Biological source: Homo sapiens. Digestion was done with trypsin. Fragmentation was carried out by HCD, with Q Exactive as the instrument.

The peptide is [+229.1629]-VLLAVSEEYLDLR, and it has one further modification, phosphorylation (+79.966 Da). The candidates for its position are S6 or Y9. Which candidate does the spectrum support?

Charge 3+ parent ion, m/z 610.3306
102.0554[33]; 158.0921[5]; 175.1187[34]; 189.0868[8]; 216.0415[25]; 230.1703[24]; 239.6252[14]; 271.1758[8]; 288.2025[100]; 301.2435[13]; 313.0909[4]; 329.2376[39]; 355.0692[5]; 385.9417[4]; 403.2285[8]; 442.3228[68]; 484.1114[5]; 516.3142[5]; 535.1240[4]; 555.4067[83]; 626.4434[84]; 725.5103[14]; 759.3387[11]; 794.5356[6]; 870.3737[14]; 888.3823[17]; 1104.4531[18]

Ion evidence (y5 at 759.3387 and y6 at 888.3823) fits Y9, not S6. Localized to Y9: [+229.1629]-VLLAVSEEY[+79.9663]LDLR.

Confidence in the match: high
Peak labels:
y2: 288.20
b4: 626.44
b3: 555.41
b2: 442.32
b1: 329.24
y1: 175.12
immonium E: 102.06
immonium Y(ph): 216.04
whole tag: 230.17
y8: 1104.45
y6: 888.38
b5: 725.51
y6-18: 870.37
a1: 301.24
y5: 759.34
y3: 403.23
y2-17: 271.18
b6-18: 794.54
y4: 516.31
y1-17: 158.09